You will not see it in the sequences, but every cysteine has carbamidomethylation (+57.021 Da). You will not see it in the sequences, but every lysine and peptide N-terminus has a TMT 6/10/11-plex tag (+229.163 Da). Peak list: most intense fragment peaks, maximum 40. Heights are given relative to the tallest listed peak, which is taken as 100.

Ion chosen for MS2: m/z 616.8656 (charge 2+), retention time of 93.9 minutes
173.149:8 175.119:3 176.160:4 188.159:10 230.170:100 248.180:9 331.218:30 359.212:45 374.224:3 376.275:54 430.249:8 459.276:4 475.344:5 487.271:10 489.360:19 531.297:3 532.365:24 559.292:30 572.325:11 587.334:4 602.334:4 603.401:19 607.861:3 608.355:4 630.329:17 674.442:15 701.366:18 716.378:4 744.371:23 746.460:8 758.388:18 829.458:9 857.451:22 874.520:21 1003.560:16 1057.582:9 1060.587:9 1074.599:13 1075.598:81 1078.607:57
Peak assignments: y1 = 376.275, y2 = 475.344, y3 = 532.365, y4 = 603.401, y5 = 674.442, y7 = 874.520, b1 = 359.212, b2 = 430.249, b3 = 559.292, b4 = 630.329, b5 = 701.366, b6 = 758.388, b7 = 857.451, a1 = 331.218, a3 = 531.297, a4 = 602.334, a7 = 829.458, p-H2O²⁺ = 607.861, p-NH3²⁺ = 608.355, tag ion = 230.170
Best match: EAEAAGVK, confident
Modified residues: only the fixed ones; Chemical formula: C48[13C]8H95N11[15N]2O17; Explained intensity: 59%; Source protein: Ankyrin repeat and SAM domain-containing protein 1A (ANKS1A, Q92625); Protein positions: 390-397; Organism: Homo sapiens; Neutral mass: 1231.717 Da

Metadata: The material is from Homo sapiens. Sample conditions: material: lung tissue; clinical group: never-smoker lung adenocarcinoma without EGFR or ALK alteration; extract: tryptic peptides, high-pH reversed-phase fraction, global proteome; fraction: 21. The digesting enzyme was trypsin. Note that the data were acquired on Q Exactive with HCD fragmentation.